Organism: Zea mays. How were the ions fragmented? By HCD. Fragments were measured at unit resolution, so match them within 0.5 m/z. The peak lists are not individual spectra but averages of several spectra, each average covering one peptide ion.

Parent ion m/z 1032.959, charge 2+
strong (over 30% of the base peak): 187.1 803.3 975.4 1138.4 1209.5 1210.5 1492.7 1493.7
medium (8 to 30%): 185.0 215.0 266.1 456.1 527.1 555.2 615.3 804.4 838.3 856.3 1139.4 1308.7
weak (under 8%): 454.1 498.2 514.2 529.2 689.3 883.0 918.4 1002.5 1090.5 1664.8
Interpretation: GEDVGDPSVAYGDSTAGNTPR
Chance of being right: 0.99
PTMs: none
Elemental formula: C84H129N25O36
Theoretical neutral mass: 2063.9032 Da
Explained intensity: 89%
Backbone bonds with an ion: 10 of 20
Stretches of unproven order: G1-E2, D3-V4, G5-D6, P7-S8, S14-T15, A16-R21
Fragment ions:
187.1 → b2
527.1 → y5-NH3
555.2 → b6-H2O
615.3 → y6
689.3 → y14-H2O++
803.3 → y8
804.4 → y8 M+1
838.3 → b9-H2O
856.3 → b9
918.4 → y9
975.4 → y10
1090.5 → b11
1138.4 → y11
1139.4 → y11 M+1
1209.5 → y12
1210.5 → y12 M+1
1308.7 → y13
1492.7 → y15
1493.7 → y15 M+1
1664.8 → y17